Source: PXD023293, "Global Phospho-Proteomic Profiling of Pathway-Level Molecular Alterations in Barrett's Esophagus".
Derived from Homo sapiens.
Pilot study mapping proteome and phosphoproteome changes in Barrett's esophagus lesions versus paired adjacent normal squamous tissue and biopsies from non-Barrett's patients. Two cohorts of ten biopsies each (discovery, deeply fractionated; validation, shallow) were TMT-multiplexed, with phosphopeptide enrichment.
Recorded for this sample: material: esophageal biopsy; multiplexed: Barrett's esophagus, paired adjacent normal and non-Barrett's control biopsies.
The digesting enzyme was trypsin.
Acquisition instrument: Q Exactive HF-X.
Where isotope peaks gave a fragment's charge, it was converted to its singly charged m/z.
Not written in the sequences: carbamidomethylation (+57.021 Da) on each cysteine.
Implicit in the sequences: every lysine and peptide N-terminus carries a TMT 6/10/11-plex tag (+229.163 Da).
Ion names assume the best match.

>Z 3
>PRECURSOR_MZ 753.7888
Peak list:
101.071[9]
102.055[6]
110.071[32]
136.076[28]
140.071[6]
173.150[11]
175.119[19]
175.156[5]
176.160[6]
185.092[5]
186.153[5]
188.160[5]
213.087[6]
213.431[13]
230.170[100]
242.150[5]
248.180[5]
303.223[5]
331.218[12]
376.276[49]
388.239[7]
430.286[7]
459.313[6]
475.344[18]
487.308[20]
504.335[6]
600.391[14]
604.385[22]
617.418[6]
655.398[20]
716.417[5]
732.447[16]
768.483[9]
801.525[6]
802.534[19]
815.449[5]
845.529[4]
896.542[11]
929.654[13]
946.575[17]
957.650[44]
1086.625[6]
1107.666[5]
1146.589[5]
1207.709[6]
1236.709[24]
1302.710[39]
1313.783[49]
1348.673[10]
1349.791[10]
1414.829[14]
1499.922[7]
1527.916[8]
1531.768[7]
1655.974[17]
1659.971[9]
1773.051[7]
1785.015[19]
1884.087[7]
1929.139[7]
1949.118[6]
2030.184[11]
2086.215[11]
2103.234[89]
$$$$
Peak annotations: 376.28 is y(1), 475.34 is y(2), 604.39 is y(3), 732.45 is y(4), 845.53 is y(5), 946.58 is y(6), 1302.71 is y(10), 1659.97 is y(11), 1773.05 is y(12), 1929.14 is y(14), 331.22 is b(1), 388.24 is b(2), 487.31 is b(3), 600.39 is b(4), 957.65 is b(5), 1313.78 is b(9), 1414.83 is b(10), 1527.92 is b(11), 1655.97 is b(12), 1785.02 is b(13), 1884.09 is b(14), 303.22 is a(1), 459.31 is a(3), 929.65 is a(5), 1499.92 is a(11), 242.15 is int LQ, 101.07 is imm(Q), 102.06 is imm(E), 230.17 is cleaved tag
Possible peptides:
1. TGVLKPGSDTLQEVK (firm, 99%)
Molecular formula: C92[13C]12H178N21[15N]3O30 | Calculated mass: 2258.3454 Da | Explained intensity: 56% | Bond coverage: 11 of 14 | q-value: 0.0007 | Source protein: Chymase (CMA1, P23946) | Precursor neutral mass: 2258.345 Da | Stretches of unproven order: P6-D9